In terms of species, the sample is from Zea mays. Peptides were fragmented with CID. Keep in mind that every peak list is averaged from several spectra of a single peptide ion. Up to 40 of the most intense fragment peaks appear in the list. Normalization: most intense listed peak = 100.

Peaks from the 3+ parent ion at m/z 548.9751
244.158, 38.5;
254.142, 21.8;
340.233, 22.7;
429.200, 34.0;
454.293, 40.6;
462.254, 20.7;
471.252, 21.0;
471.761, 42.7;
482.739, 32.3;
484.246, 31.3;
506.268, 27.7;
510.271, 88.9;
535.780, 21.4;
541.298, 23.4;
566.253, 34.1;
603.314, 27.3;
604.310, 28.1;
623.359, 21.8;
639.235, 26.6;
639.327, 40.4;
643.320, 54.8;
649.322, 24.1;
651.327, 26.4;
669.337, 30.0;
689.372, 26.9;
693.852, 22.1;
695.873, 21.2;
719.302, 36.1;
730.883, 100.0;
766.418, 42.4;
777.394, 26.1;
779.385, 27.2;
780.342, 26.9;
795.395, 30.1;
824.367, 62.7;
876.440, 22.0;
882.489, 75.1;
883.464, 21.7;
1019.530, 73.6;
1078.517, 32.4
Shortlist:
1. LAAIAWHDELAPLPK, confident
Chemical formula: C78H121N19O20 | Intensity explained: 34% | Bond coverage: 7 of 14 | Residues whose order the peaks leave open: A3-A5, D8-A11, P12-L13, P14-K15
Fragment assignments: {"y2+": 244.16, "y4+": 454.29, "y9++": 510.27, "y10++": 603.31, "y13++": 730.88, "y14++": 766.42, "y8+": 882.49, "y9+": 1019.53}